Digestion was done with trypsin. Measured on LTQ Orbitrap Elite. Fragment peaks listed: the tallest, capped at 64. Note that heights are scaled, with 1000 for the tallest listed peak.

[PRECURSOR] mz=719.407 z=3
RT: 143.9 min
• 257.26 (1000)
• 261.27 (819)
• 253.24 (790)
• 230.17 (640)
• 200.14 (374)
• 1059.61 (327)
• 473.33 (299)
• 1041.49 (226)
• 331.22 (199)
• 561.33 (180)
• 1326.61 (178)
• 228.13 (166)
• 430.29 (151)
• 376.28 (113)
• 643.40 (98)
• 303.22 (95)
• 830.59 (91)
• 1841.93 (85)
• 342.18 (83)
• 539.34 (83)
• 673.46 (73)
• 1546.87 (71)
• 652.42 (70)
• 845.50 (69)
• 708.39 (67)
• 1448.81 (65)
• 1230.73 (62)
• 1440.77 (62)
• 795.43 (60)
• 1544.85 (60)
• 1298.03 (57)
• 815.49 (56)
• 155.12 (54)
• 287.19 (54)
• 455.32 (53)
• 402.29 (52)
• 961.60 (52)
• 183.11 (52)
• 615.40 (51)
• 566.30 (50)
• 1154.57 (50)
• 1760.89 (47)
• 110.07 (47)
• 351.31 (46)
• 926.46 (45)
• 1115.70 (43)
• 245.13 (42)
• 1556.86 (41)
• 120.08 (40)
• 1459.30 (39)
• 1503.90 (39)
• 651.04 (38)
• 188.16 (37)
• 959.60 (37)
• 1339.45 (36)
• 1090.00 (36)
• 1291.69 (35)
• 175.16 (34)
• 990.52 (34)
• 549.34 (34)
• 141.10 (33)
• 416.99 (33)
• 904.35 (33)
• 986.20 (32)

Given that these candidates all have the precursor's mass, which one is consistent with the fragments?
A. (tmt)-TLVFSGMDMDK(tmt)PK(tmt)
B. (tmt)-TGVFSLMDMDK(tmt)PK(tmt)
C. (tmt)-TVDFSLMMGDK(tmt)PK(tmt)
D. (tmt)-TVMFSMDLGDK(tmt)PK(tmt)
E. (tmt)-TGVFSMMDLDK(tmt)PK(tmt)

D ((tmt)-TVMFSMDLGDK(tmt)PK(tmt)).

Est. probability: 99%
Assigned peaks:
  376.28 y1
  473.33 y2
  830.59 y3
  1115.70 y6
  1230.73 y7
  1448.81 y9
  331.22 b1
  430.29 b2
  561.33 b3
  708.39 b4
  795.43 b5
  926.46 b6
  1041.49 b7
  1154.57 b8
  1326.61 b10
  455.32 y2-18
  303.22 a1
  402.29 a2
  643.40 internal LGDK(tmt)
  120.08 F immonium
  230.17 cleaved tag